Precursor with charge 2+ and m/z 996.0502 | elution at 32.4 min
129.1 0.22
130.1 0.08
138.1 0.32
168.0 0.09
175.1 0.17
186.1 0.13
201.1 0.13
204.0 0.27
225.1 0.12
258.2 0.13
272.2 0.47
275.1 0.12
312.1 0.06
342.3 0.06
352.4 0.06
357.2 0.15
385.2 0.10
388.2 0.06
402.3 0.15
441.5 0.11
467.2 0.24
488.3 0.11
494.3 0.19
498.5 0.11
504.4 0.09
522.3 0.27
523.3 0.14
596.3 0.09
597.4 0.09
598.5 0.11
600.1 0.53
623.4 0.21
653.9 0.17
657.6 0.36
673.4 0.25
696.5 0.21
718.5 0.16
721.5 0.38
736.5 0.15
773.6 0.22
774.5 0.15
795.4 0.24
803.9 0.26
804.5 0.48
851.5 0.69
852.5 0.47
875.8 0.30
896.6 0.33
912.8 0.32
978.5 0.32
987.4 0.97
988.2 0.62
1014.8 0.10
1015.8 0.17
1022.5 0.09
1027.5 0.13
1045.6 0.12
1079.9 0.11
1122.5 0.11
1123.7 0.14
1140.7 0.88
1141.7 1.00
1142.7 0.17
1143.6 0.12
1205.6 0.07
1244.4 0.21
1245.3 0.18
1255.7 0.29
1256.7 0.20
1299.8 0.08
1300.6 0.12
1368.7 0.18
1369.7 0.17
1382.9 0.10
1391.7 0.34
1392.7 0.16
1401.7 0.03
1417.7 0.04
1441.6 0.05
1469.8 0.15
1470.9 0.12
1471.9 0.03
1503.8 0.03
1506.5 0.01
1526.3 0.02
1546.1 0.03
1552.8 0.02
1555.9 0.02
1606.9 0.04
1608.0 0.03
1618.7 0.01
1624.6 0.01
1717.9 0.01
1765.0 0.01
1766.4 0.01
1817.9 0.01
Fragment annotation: [(275.1, "y2"), (488.3, "y5"), (673.4, "y7"), (1140.7, "y11"), (1255.7, "y12"), (1368.7, "y13"), (1469.8, "y14"), (1606.9, "y15"), (803.9, "y15^2+"), (201.1, "b2"), (272.2, "b3"), (385.2, "b4"), (522.3, "b5"), (623.4, "b6"), (736.5, "b7"), (851.5, "b8"), (1205.6, "b11"), (1503.8, "b14"), (129.1, "y1-H2O"), (258.2, "y2-NH3"), (1123.7, "y11-NH3"), (504.4, "b5-H2O"), (718.5, "b7-H2O"), (494.3, "a5"), (357.2, "y3-NH3 or a4"), (987.4, "parent-H2O^2+"), (852.5, "b8 isotope"), (1256.7, "y12 isotope"), (1369.7, "y13 isotope"), (1470.9, "y14 isotope"), (1608.0, "y15 isotope")]
Peptide call: TVAIHTLDPEKLGQGGVQK (99%)
Modifications: none; Chemical formula: C87H147N25O28; Theoretical neutral mass: 1990.0847 Da; Error: +0.6 ppm; Explained intensity: 41%; Backbone bonds with an ion: 11 of 18; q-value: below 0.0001; From protein: Complement C3 (C3, P01027); Protein's organism: Mus musculus; Precursor neutral mass: 1990.086 Da

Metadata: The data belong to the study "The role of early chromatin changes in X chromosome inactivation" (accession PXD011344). The biological source of the sample is Mus musculus. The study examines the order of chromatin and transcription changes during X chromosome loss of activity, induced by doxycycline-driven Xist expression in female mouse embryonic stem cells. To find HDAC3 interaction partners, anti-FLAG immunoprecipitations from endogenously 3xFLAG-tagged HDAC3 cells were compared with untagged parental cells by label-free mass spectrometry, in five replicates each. Nuclear extracts, anti-FLAG M2 magnetic bead IP, on-bead trypsin/LysC digestion, C18 StageTip desalting; nano-LC on 50 cm C18 column, 100 min gradient, Orbitrap Fusion with HCD fragmentation and ion trap MS2; label-free quantification. The sample: strain: TX1072 female embryonic stem cell line or derived clone; material: embryonic stem cell nuclear extract; extract: anti-FLAG immunoprecipitation, on-bead digest. Protease for the digest: trypsin. MS2 spectra: HCD, acquired on Orbitrap Fusion. Fragment masses are of low resolution, good to about 0.5 m/z.